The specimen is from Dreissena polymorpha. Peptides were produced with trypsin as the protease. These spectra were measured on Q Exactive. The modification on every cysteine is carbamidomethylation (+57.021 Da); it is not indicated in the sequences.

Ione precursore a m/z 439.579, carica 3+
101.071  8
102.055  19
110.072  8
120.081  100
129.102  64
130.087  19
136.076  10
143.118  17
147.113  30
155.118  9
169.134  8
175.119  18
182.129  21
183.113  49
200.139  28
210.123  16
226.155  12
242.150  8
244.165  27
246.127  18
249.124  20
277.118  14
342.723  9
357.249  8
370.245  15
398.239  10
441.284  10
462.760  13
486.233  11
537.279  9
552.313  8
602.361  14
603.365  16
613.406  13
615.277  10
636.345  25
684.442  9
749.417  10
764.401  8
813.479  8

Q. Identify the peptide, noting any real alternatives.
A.
  QVFEEAGAKLPK, probability 99%

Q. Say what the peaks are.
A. 101.07 is a1 | 102.06 is imm E | 120.08 is imm F | 129.10 is y1-H2O | 130.09 is y1-NH3 | 147.11 is y1 | 200.14 is a2 | 210.12 is b2-H2O | 226.16 is y2-H2O | 244.17 is y2 | 249.12 is FE-CO internal | 277.12 is FE internal | 342.72 is y7++ | 357.25 is y3 | 370.25 is GAKL internal | 398.24 is y8-H2O++ | 462.76 is y9-H2O++ | 486.23 is b4-H2O | 537.28 is b10++ | 613.41 is y6 | 615.28 is b5-H2O | 684.44 is y7 | 813.48 is y8

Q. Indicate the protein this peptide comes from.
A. RRM domain-containing protein (DPMN_095701, A0A9D4L8E1), residues 286 to 297.

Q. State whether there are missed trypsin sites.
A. Yes, 1; the enzyme did not cut after K9.

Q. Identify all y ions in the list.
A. y1, y2, y3, y6, y7 and y8.

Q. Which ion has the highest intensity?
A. m/z: 120.081 | Ion: imm F | Description: the immonium ion of phenylalanine